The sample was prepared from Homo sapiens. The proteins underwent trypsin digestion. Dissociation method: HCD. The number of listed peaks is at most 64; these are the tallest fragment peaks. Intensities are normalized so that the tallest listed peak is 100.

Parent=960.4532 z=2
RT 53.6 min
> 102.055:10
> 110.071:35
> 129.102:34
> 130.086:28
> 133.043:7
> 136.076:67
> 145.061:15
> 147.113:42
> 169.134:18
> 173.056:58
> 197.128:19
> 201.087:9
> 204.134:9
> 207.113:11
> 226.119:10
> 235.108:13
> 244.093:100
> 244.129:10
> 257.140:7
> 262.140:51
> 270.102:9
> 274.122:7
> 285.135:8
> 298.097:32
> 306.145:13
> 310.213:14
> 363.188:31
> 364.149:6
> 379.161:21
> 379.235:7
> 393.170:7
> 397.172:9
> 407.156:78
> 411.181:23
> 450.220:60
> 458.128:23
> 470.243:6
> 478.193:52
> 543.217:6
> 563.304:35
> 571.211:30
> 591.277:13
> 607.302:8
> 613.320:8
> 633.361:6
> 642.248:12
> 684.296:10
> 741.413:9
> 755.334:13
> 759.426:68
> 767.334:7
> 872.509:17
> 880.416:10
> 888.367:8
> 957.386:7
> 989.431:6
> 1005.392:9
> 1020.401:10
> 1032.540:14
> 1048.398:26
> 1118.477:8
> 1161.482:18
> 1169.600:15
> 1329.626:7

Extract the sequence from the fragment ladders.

Precursor record: m/z 960.4532 | charge 2+ | neutral mass 1918.892 Da.

Reading from the C-terminal end, the y series starts at water plus a proton (19.018):
y1 147.113: +128.095 = K
y2 262.140: +115.027 = D
y3 363.188: +101.048 = T
y4 450.220: +87.032 = S
y5 563.304: +113.084 = L/I
y7 759.426: +196.122 = a gap, perhaps P + V
y8 872.509: +113.083 = L/I
y9 1032.540: +160.031 = C(+57.02)
y10 1169.600: +137.060 = H
y11 1329.626: +160.026 = C(+57.02)
The last y ion falls 590.27 short of MH+, which corresponds to a gap, not read here

Reading the b ions from the N-terminus, with a proton (1.007) as the start:
b 173.056: +172.049 = a gap, perhaps D + G
b 244.093: +71.037 = A
b 407.156: +163.063 = Y
b 478.193: +71.037 = A
b 591.277: +113.084 = L/I
b 888.367: +297.090 = a gap, perhaps C(+57.02) + H
b 1048.398: +160.031 = C(+57.02)
b 1161.482: +113.084 = L/I

Result: (172.049 Da)AYALC(+57.02)HC(+57.02)L(196.122 Da)LSTDK, incomplete where a mass is shown. Each L may be isoleucine.

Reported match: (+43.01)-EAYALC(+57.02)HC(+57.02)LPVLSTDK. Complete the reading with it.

The gap of 172.049 is (+43.01)-E, calculated 172.048.
The gap of 196.122 is PV, calculated 196.121.
Total: 1918.892 Da calculated, 1918.892 Da from the precursor.

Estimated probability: 0.99
Interpreted peaks: [(102.06, "E immonium"), (110.07, "H immonium"), (129.10, "y1-H2O"), (130.09, "y1-NH3"), (133.04, "C(cam) immonium"), (136.08, "Y immonium"), (145.06, "a1"), (147.11, "y1"), (169.13, "internal PV-CO"), (173.06, "b1"), (197.13, "internal PV"), (207.11, "internal AY-CO"), (235.11, "internal AY"), (244.09, "b2"), (244.13, "y2-H2O"), (262.14, "y2"), (270.10, "internal C(+57.02)H-CO"), (274.12, "internal LC(+57.02)"), (298.10, "internal C(+57.02)H"), (306.15, "internal AYA"), (310.21, "internal LPV"), (363.19, "y3"), (379.16, "a3"), (407.16, "b3"), (411.18, "internal LC(+57.02)H"), (450.22, "y4"), (458.13, "internal C(+57.02)HC(+57.02)"), (470.24, "internal C(+57.02)LPV"), (478.19, "b4"), (563.30, "y5"), (571.21, "internal LC(+57.02)HC(+57.02)"), (591.28, "b5"), (613.32, "internal PVLSTD"), (741.41, "y7-H2O"), (759.43, "y7"), (872.51, "y8"), (888.37, "b7"), (1020.40, "a8"), (1032.54, "y9"), (1048.40, "b8"), (1161.48, "b9"), (1169.60, "y10"), (1329.63, "y11")]